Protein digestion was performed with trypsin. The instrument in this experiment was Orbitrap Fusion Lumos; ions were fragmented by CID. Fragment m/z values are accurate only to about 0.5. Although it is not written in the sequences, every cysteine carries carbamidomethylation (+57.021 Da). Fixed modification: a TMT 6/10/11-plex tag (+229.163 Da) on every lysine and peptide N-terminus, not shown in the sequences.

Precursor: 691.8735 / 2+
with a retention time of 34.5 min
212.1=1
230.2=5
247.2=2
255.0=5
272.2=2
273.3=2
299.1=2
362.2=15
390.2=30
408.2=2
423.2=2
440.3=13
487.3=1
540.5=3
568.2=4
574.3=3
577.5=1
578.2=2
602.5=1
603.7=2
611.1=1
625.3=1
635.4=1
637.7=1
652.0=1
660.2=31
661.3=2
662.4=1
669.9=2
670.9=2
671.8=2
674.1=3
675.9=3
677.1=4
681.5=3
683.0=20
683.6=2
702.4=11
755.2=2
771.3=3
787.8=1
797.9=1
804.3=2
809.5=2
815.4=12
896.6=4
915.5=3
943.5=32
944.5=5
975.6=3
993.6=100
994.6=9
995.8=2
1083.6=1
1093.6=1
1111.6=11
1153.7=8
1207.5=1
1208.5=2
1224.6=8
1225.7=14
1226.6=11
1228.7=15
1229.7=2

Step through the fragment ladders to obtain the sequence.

For the precursor at m/z 691.8735 in charge state 2+, the neutral mass is 1381.732 Da.

The y ladder begins at 19.018 (water plus a proton) and is read from the C-terminus:
y 440.3: +421.3 = a gap that this step does not resolve
y 568.2: +127.9 = Q
y 681.5: +113.3 = L/I
y 809.5: +128.0 = Q
y 896.6: +87.1 = S
y 993.6: +97.0 = P
Beyond the last y ion, up to the whole peptide (MH+): 389.1 = C(+57.02) with the terminal +229.16

b series | from N-terminus | start H+ (1.007):
b1 390.2: +389.2 = C(+57.02) with the terminal +229.16
b3 574.3: +184.1 = perhaps A + L/I, or P + S (order unknown)
b4 702.4: +128.1 = Q
b5 815.4: +113.0 = L/I
b6 943.5: +128.1 = Q
b8 1111.6: +168.1 = perhaps A + P (order unknown)
The whole peptide (MH+ - H2O) lies 253.1 above the last b ion, matching perhaps P + R (order unknown)

Sequence with mass gaps: CPSQLQ[168.1][253.1]. Any L could be I.

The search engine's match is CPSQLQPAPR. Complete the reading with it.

168.1 Da is PA, whose residues add up to 168.090.
253.1 Da is PR, whose residues add up to 253.154.
The peptide's calculated mass is 1381.734 Da.

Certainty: secure
Peak identities: y9+ = 993.6 | b6+ = 943.5 | b1+ = 390.2 | precursor-H2O++ = 683.0 | a1+ = 362.2 | y4+ = 440.3 | b5+ = 815.4 | b8+ = 1111.6 | b4+ = 702.4 | y9+ 13C = 994.6 | b6+ 13C = 944.5 | y5+ = 568.2 | y8+ = 896.6 | a6+ = 915.5 | b3+ = 574.3 | y9-H2O+ = 975.6 | y6+ = 681.5 | y7+ = 809.5